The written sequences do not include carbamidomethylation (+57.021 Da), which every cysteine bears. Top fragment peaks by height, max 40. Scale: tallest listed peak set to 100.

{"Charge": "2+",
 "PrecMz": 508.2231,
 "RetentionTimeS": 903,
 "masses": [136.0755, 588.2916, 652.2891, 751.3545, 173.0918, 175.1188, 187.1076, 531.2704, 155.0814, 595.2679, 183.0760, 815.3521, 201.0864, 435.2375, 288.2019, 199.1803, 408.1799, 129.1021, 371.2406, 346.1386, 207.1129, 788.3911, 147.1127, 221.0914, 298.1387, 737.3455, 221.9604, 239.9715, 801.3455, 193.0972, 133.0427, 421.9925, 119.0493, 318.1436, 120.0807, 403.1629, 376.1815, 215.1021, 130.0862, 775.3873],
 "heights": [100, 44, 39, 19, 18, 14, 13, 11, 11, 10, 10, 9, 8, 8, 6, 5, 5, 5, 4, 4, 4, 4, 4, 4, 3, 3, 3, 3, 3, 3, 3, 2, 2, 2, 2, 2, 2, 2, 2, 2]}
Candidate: EAYGCM[+15.9949]LR [0.99]
Modifications: oxidation on M6
Explained intensity: 82%
Backbone bonds with an ion: 6 of 7
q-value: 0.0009
Order not fixed by the main ion series: E1-A2
Assigned peaks: 133.0427 imm. C(cam), 136.0755 imm. Y, 173.0918 a2+, 175.1188 y1+, 183.0760 b2-H2O+, 193.0972 int YG-CO, 201.0864 b2+, 221.0914 int YG, 288.2019 y2+, 298.1387 y4++, 346.1386 b3-H2O+, 371.2406 y3-CH4SO+, 376.1815 y6-CH4SO++, 403.1629 b4-H2O+, 408.1799 y6++, 435.2375 y3+, 531.2704 y4-CH4SO+, 588.2916 y5-CH4SO+, 595.2679 y4+, 652.2891 y5+, 751.3545 y6-CH4SO+, 815.3521 y6+

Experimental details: Digestion: trypsin. Acquisition details: instrument Q Exactive, fragmentation HCD.